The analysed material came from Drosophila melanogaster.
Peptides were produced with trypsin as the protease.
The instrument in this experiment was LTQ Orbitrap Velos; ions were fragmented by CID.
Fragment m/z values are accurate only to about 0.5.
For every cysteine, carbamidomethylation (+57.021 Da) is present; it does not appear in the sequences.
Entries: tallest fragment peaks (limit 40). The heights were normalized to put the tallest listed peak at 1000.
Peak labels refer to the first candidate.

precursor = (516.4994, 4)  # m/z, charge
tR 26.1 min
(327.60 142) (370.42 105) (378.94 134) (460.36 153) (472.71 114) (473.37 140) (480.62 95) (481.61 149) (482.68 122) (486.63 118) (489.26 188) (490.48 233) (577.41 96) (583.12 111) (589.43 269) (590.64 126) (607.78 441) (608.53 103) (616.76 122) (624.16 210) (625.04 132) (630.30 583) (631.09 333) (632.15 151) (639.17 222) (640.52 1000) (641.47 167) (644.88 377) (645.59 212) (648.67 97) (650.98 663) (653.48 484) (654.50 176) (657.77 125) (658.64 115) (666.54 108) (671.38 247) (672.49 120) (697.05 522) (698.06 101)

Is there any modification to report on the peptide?
No, nothing to report.

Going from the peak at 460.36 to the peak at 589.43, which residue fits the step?
The residue mass of glutamate (E) is 129.04, which matches the gap of 129.07.

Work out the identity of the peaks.
y4 460.36 | y5 +E 589.43 | y10++ 583.12 | y11++ +D 640.52 | y12++ +I 697.05 | y17+++ 650.98 | b6 671.38 | b6-H2O 653.48 | b11++ or y16+++ 607.78 | b6-H2O isotope 654.50 | b6 isotope 672.49

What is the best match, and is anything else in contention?
LEKDNAIDKADTCENQAK (99%)